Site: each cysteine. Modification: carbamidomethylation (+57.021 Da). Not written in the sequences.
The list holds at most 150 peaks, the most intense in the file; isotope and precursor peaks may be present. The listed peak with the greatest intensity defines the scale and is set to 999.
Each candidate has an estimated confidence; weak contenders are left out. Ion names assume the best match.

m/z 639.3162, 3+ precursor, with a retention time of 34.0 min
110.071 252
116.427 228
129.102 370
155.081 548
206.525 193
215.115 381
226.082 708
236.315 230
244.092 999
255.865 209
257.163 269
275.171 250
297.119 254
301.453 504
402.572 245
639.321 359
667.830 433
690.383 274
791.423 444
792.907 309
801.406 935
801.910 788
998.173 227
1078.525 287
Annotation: 275.171: y2, 690.383: y6, 791.423: y7, 1078.525: y10, 667.830: y13 2+, 801.406: y16 2+, 244.092: b2, 129.102: y1-H2O, 226.082: b2-H2O, 297.119: b3-H2O, 155.081: int. PG, 801.910: y16 2+ iso1
Assignment: ENAPGLGAQSEATGKTEQK
How sure: 0.90
Other contenders: none close
Mods: none | Chemical formula: C78H130N24O32 | Backbone bonds with an ion: 7 of 18 | From protein: Nuclear mitotic apparatus protein 1 (NUMA1, A0A0B8RSH5) | Measured neutral mass: 1914.927 Da | Order not shown by the fragments: E1-N2, P4-L6, G7-Q9, S10-A12, G14-E17, Q18-K19

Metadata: Sample origin: Sus scrofa domesticus. Cleaved with trypsin. Fragmentation by HCD; spectra measured on Q Exactive HF.